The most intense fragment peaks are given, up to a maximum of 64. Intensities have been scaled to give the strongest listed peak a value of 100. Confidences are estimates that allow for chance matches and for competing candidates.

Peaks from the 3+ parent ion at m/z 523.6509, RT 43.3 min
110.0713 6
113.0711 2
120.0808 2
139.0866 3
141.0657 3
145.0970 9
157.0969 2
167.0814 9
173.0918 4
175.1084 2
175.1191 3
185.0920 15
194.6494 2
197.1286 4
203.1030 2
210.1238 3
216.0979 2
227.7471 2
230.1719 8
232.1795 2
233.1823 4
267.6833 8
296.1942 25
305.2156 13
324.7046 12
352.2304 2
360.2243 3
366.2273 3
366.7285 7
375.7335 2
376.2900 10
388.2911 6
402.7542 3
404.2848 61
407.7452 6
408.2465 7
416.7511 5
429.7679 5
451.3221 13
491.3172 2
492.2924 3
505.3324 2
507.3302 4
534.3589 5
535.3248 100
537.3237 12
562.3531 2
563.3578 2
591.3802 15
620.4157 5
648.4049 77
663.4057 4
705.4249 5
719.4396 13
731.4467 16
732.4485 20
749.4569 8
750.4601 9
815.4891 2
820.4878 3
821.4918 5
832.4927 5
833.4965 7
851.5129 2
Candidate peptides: {"[TMTpro]-VMLTTAGGT[Dehydrated]K[TMTpro]": "90%"}
Theoretical neutral mass: 1567.9253 Da
Mass error: +3.5 ppm
Protein match: Unconventional myosin-VI (MYO6, Q9UM54)
Species: Homo sapiens
Residues whose order the peaks leave open: none
Ions assigned: 113.0711 is int. GT[Dehydrated]-CO, 141.0657 is int. GT[Dehydrated], 145.0970 is int. TA-CO, 173.0918 is int. TA, 175.1084 is int. TT-CO, 185.0920 is int. TT-H2O, 203.1030 is int. TT, 267.6833 is y2++, 296.1942 is y3++, 305.2156 is intact tag, 324.7046 is y4++, 360.2243 is y5++, 376.2900 is a1+, 404.2848 is b1+, 451.3221 is y1+, 507.3302 is a2+, 534.3589 is y2+, 535.3248 is b2+, 591.3802 is y3+, 620.4157 is a3+, 648.4049 is b3+, 719.4396 is y5+, 731.4467 is b4-H2O+, 749.4569 is b4+, 820.4878 is y6+, 832.4927 is b5-H2O+

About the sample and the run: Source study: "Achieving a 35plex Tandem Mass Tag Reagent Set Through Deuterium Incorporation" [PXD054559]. In terms of species, the sample is from Homo sapiens. The sample: material: cells. The peptides result from digestion with trypsin. Fragmented using HCD.